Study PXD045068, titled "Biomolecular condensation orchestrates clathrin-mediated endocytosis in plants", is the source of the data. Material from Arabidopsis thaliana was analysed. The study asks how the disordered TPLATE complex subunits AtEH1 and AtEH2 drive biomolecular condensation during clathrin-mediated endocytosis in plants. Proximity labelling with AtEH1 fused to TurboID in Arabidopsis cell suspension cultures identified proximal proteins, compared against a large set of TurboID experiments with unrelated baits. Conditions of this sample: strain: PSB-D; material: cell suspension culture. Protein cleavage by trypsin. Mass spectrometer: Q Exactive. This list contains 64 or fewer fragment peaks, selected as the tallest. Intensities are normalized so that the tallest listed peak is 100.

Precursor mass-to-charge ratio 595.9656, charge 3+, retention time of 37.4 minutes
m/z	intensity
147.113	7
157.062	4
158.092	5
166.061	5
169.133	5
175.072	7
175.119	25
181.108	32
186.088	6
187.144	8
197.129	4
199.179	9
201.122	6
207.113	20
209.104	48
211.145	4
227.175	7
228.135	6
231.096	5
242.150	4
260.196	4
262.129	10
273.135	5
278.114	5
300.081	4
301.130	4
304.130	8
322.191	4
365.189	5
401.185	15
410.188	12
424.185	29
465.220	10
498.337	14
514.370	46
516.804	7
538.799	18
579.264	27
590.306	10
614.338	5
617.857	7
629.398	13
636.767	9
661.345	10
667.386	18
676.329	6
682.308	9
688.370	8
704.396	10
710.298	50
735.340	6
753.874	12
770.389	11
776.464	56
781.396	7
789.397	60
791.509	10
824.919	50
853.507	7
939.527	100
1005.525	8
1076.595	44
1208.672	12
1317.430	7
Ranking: {"HAAGGANMHYFDLLIR": "99%"}
Modified residues: none; Elemental formula: C80H120N24O21S; Theoretical neutral mass: 1784.8781 Da; Mass error: -1.7 ppm; Intensity explained: 70%; Cleavages seen: 11 of 15; Measured neutral mass: 1784.875 Da
Peak annotations: y1-17 = 158.092 | y1 = 175.119 | a2 = 181.108 | AN internal = 186.088 | LL-28 internal = 199.179 | b2 = 209.104 | LL internal = 227.175 | b3-18 = 262.129 | HY-28 internal = 273.135 | HY internal = 301.130 | b9^2 = 424.185 | b6 = 465.220 | y4 = 514.370 | y8^2 = 538.799 | b7 = 579.264 | y5 = 629.398 | b12^2 = 636.767 | y10^2 = 661.345 | a8 = 682.308 | b8 = 710.298 | y13^2 = 753.874 | y6 = 776.464 | y14^2 = 789.397 | y15^2 = 824.919 | y7 = 939.527 | y8 = 1076.595